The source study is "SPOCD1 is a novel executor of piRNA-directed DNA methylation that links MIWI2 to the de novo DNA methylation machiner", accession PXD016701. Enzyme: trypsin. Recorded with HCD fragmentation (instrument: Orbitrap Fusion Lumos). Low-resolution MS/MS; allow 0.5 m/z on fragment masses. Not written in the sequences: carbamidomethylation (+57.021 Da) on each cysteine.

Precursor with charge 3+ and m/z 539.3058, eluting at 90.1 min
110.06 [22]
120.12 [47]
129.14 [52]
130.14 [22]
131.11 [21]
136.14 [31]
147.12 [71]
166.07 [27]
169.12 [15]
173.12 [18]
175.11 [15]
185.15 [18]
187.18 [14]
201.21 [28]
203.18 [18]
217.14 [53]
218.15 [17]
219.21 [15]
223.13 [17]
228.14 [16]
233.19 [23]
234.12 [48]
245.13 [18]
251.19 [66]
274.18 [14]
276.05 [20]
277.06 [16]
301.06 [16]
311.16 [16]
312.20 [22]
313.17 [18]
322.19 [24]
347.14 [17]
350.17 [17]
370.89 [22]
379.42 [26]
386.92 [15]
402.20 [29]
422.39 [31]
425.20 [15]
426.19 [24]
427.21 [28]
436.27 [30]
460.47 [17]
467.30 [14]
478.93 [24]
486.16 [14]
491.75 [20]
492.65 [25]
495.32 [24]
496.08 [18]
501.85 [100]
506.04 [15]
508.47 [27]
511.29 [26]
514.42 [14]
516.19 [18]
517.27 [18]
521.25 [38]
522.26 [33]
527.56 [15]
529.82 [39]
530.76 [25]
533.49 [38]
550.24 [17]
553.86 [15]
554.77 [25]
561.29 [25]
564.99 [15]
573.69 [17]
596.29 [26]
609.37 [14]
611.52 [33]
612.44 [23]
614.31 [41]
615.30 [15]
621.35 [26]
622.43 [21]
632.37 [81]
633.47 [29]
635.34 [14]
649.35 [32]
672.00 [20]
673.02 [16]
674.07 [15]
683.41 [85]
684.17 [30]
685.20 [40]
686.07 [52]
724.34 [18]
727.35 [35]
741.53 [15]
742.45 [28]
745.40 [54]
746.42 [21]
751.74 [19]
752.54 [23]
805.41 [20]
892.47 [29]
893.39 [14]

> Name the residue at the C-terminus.
K (lysine).

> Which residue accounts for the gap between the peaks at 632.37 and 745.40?
Taking the difference yields 113.03, in agreement with leucine or isoleucine (L/I), residue mass 113.08.

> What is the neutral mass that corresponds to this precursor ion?
The m/z less the proton mass (1.00728), all multiplied by 3, is 1614.896 Da.

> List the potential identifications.
IHSEEKFIATLLSK (0.99)

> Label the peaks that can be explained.
110.06 imm H; 120.12 imm F; 129.14 y1-H2O; 147.12 y1; 223.13 a2; 234.12 y2; 251.19 b2; 347.14 y3; 436.27 b7++; 467.30 b4; 501.85 y13+++ or y9-H2O++; 533.49 precursor-H2O+++; 561.29 y5; 596.29 b5; 632.37 y6; 633.47 y6 M+1; 635.34 b11++; 683.41 y12++; 724.34 b6; 745.40 y7; 746.42 y7 M+1; 892.47 y8; 893.39 y8 M+1

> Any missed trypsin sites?
1, after K6.